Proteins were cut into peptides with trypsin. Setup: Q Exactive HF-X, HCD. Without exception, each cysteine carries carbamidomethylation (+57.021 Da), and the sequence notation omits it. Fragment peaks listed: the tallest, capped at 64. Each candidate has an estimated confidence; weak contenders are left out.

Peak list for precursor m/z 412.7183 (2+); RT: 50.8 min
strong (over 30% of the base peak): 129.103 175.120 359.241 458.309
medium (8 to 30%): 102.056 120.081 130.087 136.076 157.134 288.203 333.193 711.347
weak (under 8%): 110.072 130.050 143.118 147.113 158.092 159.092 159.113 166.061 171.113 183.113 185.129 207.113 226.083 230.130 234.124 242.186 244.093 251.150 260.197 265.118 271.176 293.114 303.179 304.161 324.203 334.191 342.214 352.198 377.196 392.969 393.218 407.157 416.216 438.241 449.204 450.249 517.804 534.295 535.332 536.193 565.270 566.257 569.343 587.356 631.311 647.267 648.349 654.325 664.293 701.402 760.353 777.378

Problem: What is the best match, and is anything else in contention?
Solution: {"IGGTYWK": 0.95}

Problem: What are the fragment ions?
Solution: 129.10: y1-H2O, 136.08: imm Y, 711.35: y6, 130.09: y1-NH3, 333.19: y2, 147.11: y1, 171.11: b2, 654.33: y5, 159.09: imm W, 143.12: a2

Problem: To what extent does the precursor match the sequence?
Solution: The m/z should be 412.7187 in theory, so the error is -1.0 ppm.

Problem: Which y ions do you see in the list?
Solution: y1, y2, y5 and y6.

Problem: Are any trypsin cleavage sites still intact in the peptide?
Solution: Zero missed sites.

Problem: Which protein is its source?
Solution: Hephaestin (Heph, Q9Z0Z4), residues 424 to 430.